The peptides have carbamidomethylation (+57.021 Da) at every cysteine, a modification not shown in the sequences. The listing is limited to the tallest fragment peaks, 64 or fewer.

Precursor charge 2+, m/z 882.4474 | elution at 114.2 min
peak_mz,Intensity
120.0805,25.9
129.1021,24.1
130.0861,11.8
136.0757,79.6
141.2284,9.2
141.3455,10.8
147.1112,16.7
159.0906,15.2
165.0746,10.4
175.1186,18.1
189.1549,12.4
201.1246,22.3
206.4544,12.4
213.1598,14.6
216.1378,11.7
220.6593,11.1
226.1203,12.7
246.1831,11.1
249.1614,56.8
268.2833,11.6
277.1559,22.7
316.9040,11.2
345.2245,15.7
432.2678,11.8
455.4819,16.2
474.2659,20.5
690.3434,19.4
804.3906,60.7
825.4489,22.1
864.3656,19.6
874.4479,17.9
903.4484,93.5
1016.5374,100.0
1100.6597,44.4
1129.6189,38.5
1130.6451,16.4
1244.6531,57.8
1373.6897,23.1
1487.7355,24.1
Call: YINEN(deam)LIVNTDELGR
Chance of being right: 0.99
Mods: deamidation on N5 | Formula: C76H122N20O28 | Error: +3.7 ppm | Bonds covered: 11 of 14 | Species: Homo sapiens | Measured neutral mass: 1762.880 Da | Residues the ladder does not order: Y1-I2, T10-D11, L13-G14
Peak identities:
- y1, 175.1186
- y3, 345.2245
- y4, 474.2659
- y6, 690.3434
- y7, 804.3906
- y8, 903.4484
- y9, 1016.5374
- y10, 1129.6189
- y11, 1244.6531
- y12, 1373.6897
- y13, 1487.7355
- b2, 277.1559
- a2, 249.1614
- int IV, 213.1598
- imm(Y), 136.0757

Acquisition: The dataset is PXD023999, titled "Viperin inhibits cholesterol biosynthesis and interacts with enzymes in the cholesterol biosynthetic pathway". The analysed material came from Homo sapiens. Experimental condition: strain: HEK293T; material: cells; genotype: 3x-FLAG-viperin overexpression; treatment: anti-FLAG pull-down; extract: anti-FLAG immunoprecipitation. The peptides result from digestion with trypsin. Which instrument and fragmentation? Orbitrap Fusion and HCD.